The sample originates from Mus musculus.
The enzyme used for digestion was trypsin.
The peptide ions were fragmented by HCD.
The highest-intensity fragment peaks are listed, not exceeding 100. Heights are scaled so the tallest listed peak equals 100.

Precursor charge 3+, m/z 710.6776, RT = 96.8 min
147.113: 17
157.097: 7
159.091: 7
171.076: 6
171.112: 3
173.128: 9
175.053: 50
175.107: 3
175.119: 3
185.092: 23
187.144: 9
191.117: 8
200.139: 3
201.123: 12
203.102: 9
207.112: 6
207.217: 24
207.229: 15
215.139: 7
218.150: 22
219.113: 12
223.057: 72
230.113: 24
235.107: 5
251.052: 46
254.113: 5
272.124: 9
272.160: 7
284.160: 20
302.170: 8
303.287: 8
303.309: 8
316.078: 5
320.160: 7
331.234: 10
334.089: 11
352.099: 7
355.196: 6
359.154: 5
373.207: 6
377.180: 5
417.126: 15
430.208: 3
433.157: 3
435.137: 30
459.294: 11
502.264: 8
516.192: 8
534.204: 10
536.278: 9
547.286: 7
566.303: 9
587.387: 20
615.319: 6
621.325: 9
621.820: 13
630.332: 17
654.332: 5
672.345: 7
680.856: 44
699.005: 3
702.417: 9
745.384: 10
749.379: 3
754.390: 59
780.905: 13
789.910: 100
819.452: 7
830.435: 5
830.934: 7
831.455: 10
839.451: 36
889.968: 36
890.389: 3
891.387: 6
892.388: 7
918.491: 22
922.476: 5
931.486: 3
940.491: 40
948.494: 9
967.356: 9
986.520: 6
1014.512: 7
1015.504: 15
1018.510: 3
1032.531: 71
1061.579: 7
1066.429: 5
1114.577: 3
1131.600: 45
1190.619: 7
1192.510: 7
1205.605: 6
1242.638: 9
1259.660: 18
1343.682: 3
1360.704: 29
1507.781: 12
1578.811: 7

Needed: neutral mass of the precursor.
It is 2129.011 Da, since (m/z − 1.00728) × 3 gives that value.

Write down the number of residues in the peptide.
It contains 20 residues.

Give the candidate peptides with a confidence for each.
TC(mmts)TTVAFTQVNSEDKGALAK (prob. 99%)

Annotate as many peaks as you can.
147.11 y1, 171.11 internal VA, 175.11 internal TT-CO, 185.09 internal TT-H2O, 191.12 internal AF-CO, 200.14 y2-H2O, 201.12 y2-NH3, 203.10 internal TT, 218.15 y2, 219.11 internal AF, 223.06 a2, 230.11 internal TQ, 251.05 b2, 272.16 internal TVA, 284.16 internal TTV-H2O, 302.17 internal TTV, 320.16 internal AFT, 331.23 y3, 334.09 b3-H2O, 352.10 b3, 373.21 internal TTVA, 377.18 internal FTQ, 435.14 b4-H2O, 459.29 y5, 534.20 b5-H2O, 566.30 y11 2+, 587.39 y6, 621.33 y12-H2O 2+, 621.82 y12-NH3 2+, 630.33 y12 2+, 672.35 y13-NH3 2+, 680.86 y13 2+, 702.42 y7, 745.38 y14-H2O 2+, 754.39 y14 2+, 780.91 y15-H2O 2+, 789.91 y15 2+, 830.44 y16-H2O 2+, 830.93 y16-NH3 2+, 831.46 y8, 839.45 y16 2+, 889.97 y17 2+, 891.39 b17-H2O 2+, 918.49 y9, 931.49 y18-H2O 2+, 940.49 y18 2+, 1014.51 y10-H2O, 1015.50 y10-NH3, 1032.53 y10, 1114.58 y11-NH3, 1131.60 y11, 1242.64 y12-NH3, 1259.66 y12, 1343.68 y13-NH3, 1360.70 y13, 1507.78 y14, 1578.81 y15

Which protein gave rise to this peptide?
Large ribosomal subunit protein eL8 (Rpl7a, P12970), residues 198 to 217.

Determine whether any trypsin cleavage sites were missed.
1 in total, after K15.

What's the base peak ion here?
Peak m/z 789.910 -> y15 2+: the last 15 residues (AFTQVNSEDKGALAK), charge 2+.

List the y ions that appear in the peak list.
y1, y2, y3, y5, y6, y7, y8, y9, y10, y11, y12, y13, y14, y15, y16, y17 and y18.